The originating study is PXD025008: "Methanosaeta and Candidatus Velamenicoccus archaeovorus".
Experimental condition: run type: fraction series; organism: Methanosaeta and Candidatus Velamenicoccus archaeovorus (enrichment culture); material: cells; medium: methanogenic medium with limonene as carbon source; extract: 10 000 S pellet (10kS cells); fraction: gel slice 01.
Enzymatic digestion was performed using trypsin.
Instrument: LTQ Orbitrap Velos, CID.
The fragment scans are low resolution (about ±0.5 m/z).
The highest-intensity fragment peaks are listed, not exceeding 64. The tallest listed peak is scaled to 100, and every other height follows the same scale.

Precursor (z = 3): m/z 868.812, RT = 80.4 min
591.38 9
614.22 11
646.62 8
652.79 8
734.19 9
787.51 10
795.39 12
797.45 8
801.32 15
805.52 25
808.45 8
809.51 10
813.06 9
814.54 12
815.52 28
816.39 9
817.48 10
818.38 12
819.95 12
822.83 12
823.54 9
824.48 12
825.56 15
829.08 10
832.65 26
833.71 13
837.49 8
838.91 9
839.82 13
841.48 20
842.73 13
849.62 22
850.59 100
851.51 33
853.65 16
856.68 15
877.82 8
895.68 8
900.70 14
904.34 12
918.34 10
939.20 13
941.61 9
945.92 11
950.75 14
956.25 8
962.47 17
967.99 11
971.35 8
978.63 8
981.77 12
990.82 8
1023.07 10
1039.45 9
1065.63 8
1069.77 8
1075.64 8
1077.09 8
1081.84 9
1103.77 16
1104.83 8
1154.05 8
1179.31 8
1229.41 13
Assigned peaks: 591.38 -> y5, 805.52 -> y7, 918.34 -> y8, 1103.77 -> y10, 967.99 -> y19 2+, 1154.05 -> y23 2+, 895.68 -> b9, 950.75 -> b20 2+, 1229.41 -> b25 2+, 1104.83 -> y10 isotope
Peptide call: ALLGNTVLLGAYAAATGQLTLDDLTK via the M+1 peak [less likely]; ALLGN[+0.9840]TVLLGAYAAATGQLTLDDLTK [less likely]
Observed mass: 2603.414 Da (M+1 peak)